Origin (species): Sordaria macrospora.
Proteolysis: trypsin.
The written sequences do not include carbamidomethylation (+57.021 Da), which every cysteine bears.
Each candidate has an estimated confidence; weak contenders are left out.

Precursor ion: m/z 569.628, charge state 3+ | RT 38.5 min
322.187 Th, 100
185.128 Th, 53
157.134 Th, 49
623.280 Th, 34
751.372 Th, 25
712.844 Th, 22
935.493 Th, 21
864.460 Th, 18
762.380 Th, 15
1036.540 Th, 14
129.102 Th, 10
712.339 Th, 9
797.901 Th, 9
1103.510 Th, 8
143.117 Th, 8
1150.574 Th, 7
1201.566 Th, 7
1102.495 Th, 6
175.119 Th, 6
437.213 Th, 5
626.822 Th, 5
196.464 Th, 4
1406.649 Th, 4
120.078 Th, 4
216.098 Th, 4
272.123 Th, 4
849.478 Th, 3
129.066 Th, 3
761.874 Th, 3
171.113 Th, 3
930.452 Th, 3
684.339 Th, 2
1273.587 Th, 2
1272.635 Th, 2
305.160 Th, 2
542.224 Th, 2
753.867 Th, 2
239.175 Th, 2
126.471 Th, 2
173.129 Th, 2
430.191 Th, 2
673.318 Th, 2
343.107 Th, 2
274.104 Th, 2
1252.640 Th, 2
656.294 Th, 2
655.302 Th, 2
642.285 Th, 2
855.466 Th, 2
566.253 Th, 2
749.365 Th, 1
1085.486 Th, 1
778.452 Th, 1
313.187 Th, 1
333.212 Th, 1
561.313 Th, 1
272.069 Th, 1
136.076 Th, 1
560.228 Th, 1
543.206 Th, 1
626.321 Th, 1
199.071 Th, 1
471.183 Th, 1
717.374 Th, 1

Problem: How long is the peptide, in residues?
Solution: Length: 16 residues.

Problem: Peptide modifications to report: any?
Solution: No reportable modification.

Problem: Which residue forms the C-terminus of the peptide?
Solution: R, that is, arginine.

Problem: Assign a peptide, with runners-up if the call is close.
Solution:
1) LAVGDTNTALKGEDFR (very high)

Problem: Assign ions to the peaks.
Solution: 120.078 [immonium F]; 143.117 [AV-CO internal]; 157.134 [a2]; 171.113 [AV internal]; 175.119 [y1]; 185.128 [b2]; 216.098 [TN internal]; 272.123 [VGD internal]; 274.104 [GDT internal]; 305.160 [y2-NH3]; 322.187 [y2]; 430.191 [KGED internal]; 437.213 [y3]; 566.253 [y4]; 623.280 [y5]; 626.321 [y11++]; 626.822 [b13-H2O++]; 684.339 [b14-H2O++]; 712.339 [y13++]; 751.372 [y6]; 761.874 [y14++]; 864.460 [y7]; 935.493 [y8]; 1036.540 [y9]; 1150.574 [y10]; 1252.640 [b13-H2O]; 1406.649 [y13-NH3]

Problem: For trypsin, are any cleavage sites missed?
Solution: No cut occurred after K11, so the count is 1.

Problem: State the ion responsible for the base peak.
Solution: The ion observed at m/z 322.187 is y2. It represents the last 2 residues (FR), charge 1+.

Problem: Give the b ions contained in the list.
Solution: b2.